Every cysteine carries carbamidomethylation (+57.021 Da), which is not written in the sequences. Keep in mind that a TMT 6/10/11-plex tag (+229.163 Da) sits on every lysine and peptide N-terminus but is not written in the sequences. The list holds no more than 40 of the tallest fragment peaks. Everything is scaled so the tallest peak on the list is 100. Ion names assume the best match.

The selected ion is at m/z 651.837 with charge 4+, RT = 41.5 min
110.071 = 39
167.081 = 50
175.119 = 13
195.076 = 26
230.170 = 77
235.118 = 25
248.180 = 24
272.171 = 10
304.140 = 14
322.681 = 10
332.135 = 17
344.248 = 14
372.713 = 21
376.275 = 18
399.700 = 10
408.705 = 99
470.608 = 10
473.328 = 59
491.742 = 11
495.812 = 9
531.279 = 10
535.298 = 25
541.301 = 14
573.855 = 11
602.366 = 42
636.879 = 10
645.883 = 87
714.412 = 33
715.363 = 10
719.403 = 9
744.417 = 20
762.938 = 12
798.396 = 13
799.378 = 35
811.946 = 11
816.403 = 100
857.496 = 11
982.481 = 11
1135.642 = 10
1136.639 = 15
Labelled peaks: 816.40 [b_5], 408.71 [b_5^2], 645.88 [y_8^2], 230.17 [cleaved tag], 473.33 [y_2], 602.37 [y_7^2], 110.07 [imm. H], 799.38 [b_5-17], 714.41 [y_9^2], 235.12 [int PH], 376.28 [y_1], 798.40 [b_5-18], 762.94 [y_10^2], 573.86 [y_6^2], 982.48 [b_7-98], 491.74 [b_7-98^2], 636.88 [y_8-18^2], 322.68 [b_3^2], 399.70 [b_5-18^2], 495.81 [y_4^2]
Rank 1: REEGDPS[Phospho]PHSGGVCKPK (confident)
Mods: phosphorylation on S7
Formula: C99[13C]12H182N28[15N]3O36PS
Share of listed intensity explained: 68%
Bonds covered: 10 of 16
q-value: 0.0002
From protein: Nuclear receptor corepressor 1 (NCOR1, O75376)
Location: 2309-2325
Protein's organism: Homo sapiens
Neutral mass: 2603.319 Da

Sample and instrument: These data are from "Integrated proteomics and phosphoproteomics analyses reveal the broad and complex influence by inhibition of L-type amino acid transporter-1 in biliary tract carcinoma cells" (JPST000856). Organism: Homo sapiens. Conditions of this sample: strain: HuCCT1; material: biliary tract cancer cells; extract: IMAC phosphopeptide enrichment. Digestion of the proteins employed trypsin. Mass spectrometer: Q Exactive.